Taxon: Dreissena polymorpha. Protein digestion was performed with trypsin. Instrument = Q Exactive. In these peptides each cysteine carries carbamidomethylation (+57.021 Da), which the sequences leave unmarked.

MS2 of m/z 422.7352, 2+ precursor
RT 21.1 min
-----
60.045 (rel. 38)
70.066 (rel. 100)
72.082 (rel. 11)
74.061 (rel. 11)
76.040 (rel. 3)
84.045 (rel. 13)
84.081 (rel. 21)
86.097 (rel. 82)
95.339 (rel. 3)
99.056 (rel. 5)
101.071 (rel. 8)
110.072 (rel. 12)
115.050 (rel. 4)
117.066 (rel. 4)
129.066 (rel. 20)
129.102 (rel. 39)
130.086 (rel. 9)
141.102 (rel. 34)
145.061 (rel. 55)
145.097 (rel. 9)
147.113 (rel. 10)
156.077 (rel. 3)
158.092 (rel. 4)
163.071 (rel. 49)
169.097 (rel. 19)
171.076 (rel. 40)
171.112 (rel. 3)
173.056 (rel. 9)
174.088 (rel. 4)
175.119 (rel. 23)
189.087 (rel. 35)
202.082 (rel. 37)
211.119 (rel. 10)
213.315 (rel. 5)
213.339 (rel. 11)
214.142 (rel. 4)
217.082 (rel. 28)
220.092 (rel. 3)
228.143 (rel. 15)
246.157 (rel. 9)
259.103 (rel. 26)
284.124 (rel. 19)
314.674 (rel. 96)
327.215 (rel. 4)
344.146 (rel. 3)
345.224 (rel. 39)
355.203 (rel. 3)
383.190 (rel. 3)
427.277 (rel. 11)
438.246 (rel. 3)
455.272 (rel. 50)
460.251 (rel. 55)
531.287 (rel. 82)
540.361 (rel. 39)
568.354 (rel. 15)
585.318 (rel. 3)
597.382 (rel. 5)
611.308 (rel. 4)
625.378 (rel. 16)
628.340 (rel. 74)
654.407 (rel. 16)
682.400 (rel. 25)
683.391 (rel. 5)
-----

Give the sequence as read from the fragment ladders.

The neutral mass calculated from the precursor m/z 422.7352 and charge 2+ is 843.456 Da.

Take water plus a proton (19.018) as the start and read the y series from the C-terminus:
y1 76.040: +57.022 = G
y2 163.071: +87.031 = S
y3 220.092: +57.021 = G
What is left from the last y ion to MH+: 624.37 = an unassigned stretch

Reading from the N-terminal end, the b series starts at a proton (1.007):
b2 228.143: +227.136 = possibly A + R, or L/I + N, or Q + V (order not shown)
b3 327.215: +99.072 = V
b4 455.272: +128.057 = Q
b5 568.354: +113.082 = L/I
b6 625.378: +57.024 = G
b7 682.400: +57.022 = G
End of the b ladder to MH+ - H2O: 144.05 = possibly G + S (order not shown)

Result: <227.136>VQLGGSG, incomplete where a mass is shown. Leu and Ile weigh the same, so both are written L.

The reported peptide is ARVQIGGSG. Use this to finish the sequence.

AR weighs 227.138, for the gap of 227.136.
Peptide mass: 843.456 Da (calculated).

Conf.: 99%
Ion assignments:
mz,ion
60.045,immonium S
72.082,immonium V
76.040,y_1+
84.045,immonium Q-NH3
86.097,immonium L/I
101.071,immonium Q
145.061,y_2-H2O+
163.071,y_2+
202.082,y_3-H2O+
211.119,b_2-NH3+
220.092,y_3+
228.143,b_2+
259.103,y_4-H2O+
327.215,b_3+
427.277,a_4+
438.246,b_4-NH3+
455.272,b_4+
540.361,a_5+
568.354,b_5+
597.382,a_6+
625.378,b_6+
654.407,a_7+
682.400,b_7+